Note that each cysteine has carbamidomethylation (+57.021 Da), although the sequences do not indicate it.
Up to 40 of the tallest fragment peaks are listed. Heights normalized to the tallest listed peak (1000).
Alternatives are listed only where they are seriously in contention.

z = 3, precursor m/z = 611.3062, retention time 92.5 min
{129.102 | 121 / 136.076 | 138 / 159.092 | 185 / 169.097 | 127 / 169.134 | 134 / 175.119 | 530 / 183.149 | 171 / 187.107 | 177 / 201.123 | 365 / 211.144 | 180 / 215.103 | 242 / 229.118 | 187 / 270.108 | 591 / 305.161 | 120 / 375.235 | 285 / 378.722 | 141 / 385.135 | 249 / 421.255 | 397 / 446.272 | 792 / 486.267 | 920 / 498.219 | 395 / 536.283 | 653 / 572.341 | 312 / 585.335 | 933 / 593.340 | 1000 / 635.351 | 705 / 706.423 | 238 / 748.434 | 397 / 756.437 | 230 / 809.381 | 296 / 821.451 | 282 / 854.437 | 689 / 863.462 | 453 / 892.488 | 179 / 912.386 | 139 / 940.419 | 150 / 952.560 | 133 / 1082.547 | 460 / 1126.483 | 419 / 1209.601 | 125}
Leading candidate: VDIASHDAMADLFASLR
Match confidence: 0.99
Modified residues: none | Calculated monoisotopic mass: 1830.8934 Da | Mass error: +1.8 ppm | Protein match: Polyketide synthase type I (MXAN_4298, Q1D4F0) | Taxon: Myxococcus xanthus | Order not shown by the fragments: V1-D2, I3-H6, D7-A8, S15-L16
Assignments:
  175.119 y1
  375.235 y3
  446.272 y4
  593.340 y5
  706.423 y6
  821.451 y7
  892.488 y8
  1209.601 y11
  215.103 b2
  809.381 b8
  940.419 b9
  1126.483 b11
  187.107 a2
Probable second peptide in the scan: RLTDVPGDLDLVDVFR [z=3] - y3 421.255, b4 486.267, y4 536.283, b5 585.335, y5 635.351, y6 748.434, b8 854.437, y7 863.462, b10 1082.547

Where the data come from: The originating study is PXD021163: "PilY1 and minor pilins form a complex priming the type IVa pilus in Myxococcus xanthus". Organism: Myxococcus xanthus DK 1622. Sample conditions: strain: DK1622 derivative. The digest was prepared with trypsin. The measurements were made on Q Exactive.